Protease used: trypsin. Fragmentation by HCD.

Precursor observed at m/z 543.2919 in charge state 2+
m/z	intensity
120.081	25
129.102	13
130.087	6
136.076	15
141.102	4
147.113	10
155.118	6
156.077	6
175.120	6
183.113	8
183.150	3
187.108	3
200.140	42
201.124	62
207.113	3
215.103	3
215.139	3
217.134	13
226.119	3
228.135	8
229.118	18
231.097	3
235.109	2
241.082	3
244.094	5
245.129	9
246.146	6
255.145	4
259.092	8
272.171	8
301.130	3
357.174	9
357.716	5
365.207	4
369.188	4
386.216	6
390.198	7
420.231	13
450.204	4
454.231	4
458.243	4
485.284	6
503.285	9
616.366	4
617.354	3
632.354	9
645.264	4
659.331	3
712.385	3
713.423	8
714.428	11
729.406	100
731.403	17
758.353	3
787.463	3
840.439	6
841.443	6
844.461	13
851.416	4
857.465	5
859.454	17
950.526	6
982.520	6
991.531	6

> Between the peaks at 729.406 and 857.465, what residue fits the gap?
The two peaks differ by 128.059; this matches glutamine (Q), residue mass 128.059.

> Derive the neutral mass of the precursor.
Evaluating 2 × (m/z − 1.00728) gives 1084.569 Da.

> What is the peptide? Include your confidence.
- DLQPFVNPR (99%)

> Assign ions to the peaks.
120.08 is immonium F, 175.12 is y1, 201.12 is a2, 217.13 is internal PF-CO, 226.12 is internal QP, 229.12 is b2, 245.13 is internal PF, 255.15 is y2-NH3, 272.17 is y2, 357.17 is b3, 365.21 is y6²⁺, 369.19 is y3-NH3, 386.22 is y3, 454.23 is b4, 458.24 is internal PFVN, 485.28 is y4, 632.35 is y5, 712.39 is y6-NH3, 729.41 is y6, 840.44 is y7-NH3, 841.44 is y7-NH3 iso1, 857.47 is y7

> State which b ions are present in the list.
b2, b3 and b4.